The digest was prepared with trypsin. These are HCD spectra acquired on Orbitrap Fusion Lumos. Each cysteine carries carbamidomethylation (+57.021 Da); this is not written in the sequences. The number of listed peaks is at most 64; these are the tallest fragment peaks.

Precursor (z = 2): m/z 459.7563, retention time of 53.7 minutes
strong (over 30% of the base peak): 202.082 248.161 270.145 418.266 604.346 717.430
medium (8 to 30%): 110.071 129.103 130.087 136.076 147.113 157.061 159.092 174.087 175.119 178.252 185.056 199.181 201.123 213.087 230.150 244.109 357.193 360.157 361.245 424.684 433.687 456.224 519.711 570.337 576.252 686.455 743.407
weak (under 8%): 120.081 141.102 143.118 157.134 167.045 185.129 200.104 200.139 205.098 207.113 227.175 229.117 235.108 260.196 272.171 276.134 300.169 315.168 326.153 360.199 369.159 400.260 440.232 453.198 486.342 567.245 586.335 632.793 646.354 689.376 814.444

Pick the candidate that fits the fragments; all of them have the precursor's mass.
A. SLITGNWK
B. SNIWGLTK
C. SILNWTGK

Select B (SNIWGLTK).

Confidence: confident
Annotation: {"y1 +K": 147.113, "y2 +T": 248.161, "y3 +L": 361.245, "y4 +G": 418.266, "y5 +W": 604.346, "y6 +I": 717.430, "b2 +SN": 202.082, "b3 +I": 315.168, "y1-H2O": 129.103, "y1-NH3": 130.087, "y2-H2O": 230.150, "y4-H2O": 400.260, "y4-NH3^2": 201.123, "y5-H2O": 586.335, "y7-NH3": 814.444, "b2-NH3": 185.056, "a2": 174.087, "int(WG)": 244.109, "int(IW)": 300.169, "int(IWG)": 357.193, "Imm-W": 159.092}